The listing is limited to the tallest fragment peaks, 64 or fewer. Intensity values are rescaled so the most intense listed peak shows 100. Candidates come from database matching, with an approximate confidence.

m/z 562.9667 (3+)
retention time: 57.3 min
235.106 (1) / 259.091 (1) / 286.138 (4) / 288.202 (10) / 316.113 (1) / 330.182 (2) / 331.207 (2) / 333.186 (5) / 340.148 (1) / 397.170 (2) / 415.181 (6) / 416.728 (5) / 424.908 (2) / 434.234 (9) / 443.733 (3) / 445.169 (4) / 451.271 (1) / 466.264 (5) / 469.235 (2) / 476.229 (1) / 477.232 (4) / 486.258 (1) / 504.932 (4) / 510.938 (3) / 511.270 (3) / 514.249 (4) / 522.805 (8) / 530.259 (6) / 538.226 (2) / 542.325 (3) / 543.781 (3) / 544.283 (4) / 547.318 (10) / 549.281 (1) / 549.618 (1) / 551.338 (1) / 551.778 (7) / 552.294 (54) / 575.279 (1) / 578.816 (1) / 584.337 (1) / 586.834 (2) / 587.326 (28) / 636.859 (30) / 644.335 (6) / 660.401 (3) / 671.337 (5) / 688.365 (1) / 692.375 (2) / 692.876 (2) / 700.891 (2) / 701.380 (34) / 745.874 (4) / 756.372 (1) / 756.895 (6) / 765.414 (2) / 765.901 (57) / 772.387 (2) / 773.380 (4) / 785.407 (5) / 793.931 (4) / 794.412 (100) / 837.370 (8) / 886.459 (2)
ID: VGEEVEIVGIRETQ(+0.98)K (probable)
Modified residues: deamidation on Q14 | Precursor mass error: -3.1 ppm | Intensity explained: 62% | Bonds covered: 8 of 14
Labelled peaks:
416.728,y7 2+
466.264,y8 2+
522.805,y9 2+
587.326,y10 2+
636.859,y11 2+
701.380,y12 2+
765.901,y13 2+
510.938,y13 3+
794.412,y14 2+
286.138,b3
415.181,b4
514.249,b5
756.372,b7
644.335,y5-H2O
578.816,y10-NH3 2+
692.375,y12-H2O 2+
756.895,y13-H2O 2+
785.407,y14-H2O 2+
397.170,b4-H2O
259.091,int. EE
316.113,int. GEE
511.270,y13 3+ iso1
692.876,y12-H2O 2+ iso1

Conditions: Protein cleavage by trypsin. Instrument: LTQ Orbitrap Velos, CID.